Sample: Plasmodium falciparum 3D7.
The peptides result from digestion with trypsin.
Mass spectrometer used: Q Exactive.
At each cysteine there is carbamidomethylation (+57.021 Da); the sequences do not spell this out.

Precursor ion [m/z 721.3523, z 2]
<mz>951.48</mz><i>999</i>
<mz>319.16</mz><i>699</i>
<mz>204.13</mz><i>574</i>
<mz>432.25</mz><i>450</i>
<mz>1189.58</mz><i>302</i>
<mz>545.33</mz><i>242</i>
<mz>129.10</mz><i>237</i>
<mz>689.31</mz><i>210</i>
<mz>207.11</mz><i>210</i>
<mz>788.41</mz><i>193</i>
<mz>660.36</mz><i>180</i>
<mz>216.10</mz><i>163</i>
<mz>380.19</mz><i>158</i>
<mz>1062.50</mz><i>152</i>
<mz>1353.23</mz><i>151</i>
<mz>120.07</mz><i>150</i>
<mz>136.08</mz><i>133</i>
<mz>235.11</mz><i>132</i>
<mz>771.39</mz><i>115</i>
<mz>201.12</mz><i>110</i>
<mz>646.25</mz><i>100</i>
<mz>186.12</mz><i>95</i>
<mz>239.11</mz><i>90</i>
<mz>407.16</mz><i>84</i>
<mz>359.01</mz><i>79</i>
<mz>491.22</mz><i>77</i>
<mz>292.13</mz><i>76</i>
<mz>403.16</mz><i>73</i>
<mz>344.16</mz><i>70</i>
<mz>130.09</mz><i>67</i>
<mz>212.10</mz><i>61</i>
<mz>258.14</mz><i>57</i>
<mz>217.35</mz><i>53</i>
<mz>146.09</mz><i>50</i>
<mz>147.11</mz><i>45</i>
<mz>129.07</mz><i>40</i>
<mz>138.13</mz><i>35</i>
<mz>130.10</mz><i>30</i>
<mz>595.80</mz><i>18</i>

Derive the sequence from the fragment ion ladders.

The precursor ion at m/z 721.3523 carries charge 2+, so its neutral mass is 1440.690 Da.

From the C-terminus, the y series, with water plus one proton (19.018) as its origin:
y1 147.11: +128.09 = K
y2 204.13: +57.02 = G
y3 319.16: +115.03 = D
y4 432.25: +113.09 = L/I
y5 545.33: +113.08 = L/I
y6 660.36: +115.03 = D
y7 788.41: +128.05 = Q
y8 951.48: +163.07 = Y
MH+ minus the last y ion: 490.22 = residues left unassigned

Start at 1.007 (a proton) and follow the b series from the N-terminus:
b2 235.11: +234.10 = tentatively A + Y, or F + S, or H + P, order unknown
b4 491.22: +256.11 = maybe Q + Q

Partial sequence: {234.10}{256.11}YQDLLDGK. Each L may be isoleucine.

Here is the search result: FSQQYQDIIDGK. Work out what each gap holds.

Gap 234.10 -> FS (234.100)
Gap 256.11 -> QQ (256.117)
Its calculated mass is 1440.689 Da, and the precursor gives 1440.690.

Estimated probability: 99%
Peak labels:
mz,ion
951.48,y8
319.16,y3
204.13,y2
432.25,y4
1189.58,y10-H2O
545.33,y5
129.10,y1-H2O
207.11,a2
788.41,y7
660.36,y6
216.10,internal SQ
1062.50,y9-NH3
136.08,imm. Y
235.11,b2
771.39,y7-NH3
186.12,y2-H2O
407.16,internal YQD
491.22,b4
292.13,internal QY
344.16,internal SQQ
130.09,y1-NH3
147.11,y1